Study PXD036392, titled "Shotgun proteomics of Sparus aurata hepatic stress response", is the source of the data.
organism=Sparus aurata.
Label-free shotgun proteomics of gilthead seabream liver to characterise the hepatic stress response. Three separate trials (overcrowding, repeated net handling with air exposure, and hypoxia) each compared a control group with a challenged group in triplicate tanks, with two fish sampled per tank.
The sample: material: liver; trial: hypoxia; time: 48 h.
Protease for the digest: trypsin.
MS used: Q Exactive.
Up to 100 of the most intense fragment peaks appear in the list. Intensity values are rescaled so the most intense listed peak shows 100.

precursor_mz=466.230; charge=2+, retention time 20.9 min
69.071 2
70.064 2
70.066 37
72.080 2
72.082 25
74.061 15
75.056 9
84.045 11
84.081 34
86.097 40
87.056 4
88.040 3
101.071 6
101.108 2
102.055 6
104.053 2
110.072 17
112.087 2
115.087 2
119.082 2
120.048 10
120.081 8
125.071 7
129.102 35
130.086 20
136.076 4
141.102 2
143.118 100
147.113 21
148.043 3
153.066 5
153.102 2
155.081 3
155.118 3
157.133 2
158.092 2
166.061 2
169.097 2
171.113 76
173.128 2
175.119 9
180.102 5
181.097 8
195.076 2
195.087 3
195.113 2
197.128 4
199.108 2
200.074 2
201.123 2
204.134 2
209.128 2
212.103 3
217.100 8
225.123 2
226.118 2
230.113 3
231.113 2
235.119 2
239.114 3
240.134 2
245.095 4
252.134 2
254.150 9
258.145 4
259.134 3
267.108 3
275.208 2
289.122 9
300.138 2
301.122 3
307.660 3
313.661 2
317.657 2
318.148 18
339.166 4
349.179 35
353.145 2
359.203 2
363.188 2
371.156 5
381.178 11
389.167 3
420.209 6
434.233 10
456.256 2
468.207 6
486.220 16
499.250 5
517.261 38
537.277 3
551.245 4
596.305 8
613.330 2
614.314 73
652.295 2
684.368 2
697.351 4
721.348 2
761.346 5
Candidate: GIM[Oxidation]PPGSEK
Estimated probability: 99%
Chemical formula: C39H66N10O14S
Bonds covered: 6 of 8
Order taken from the database: G1-I2, S7-E8
Fragment annotation: 70.07: P immonium, 84.05: E-H2O immonium, 84.08: K-NH3 immonium, 86.10: L/I immonium, 101.11: K immonium, 102.06: E immonium, 104.05: M immonium, 129.10: y1-H2O, 130.09: y1-NH3, 143.12: a2, 147.11: y1, 153.10: b2-H2O, 155.08: int(PG), 171.11: b2, 195.11: int(PP), 217.10: int(M[Oxidation]P-CO), 245.10: int(M[Oxidation]P), 252.13: int(PPG), 254.15: b3-CH4SO, 258.15: y2-H2O, 259.13: y5++, 300.14: b3-H2O, 307.66: y6++, 318.15: b3, 339.17: int(PPGS), 349.18: y7-CH4SO++, 363.19: y3, 371.16: int(PGSE), 381.18: y7++, 420.21: y4, 434.23: prec-CH4SO++, 468.21: int(PPGSE), 499.25: y5-H2O, 517.26: y5, 596.31: y6-H2O, 614.31: y6, 697.35: y7-CH4SO, 721.35: b8-CH4SO, 761.35: y7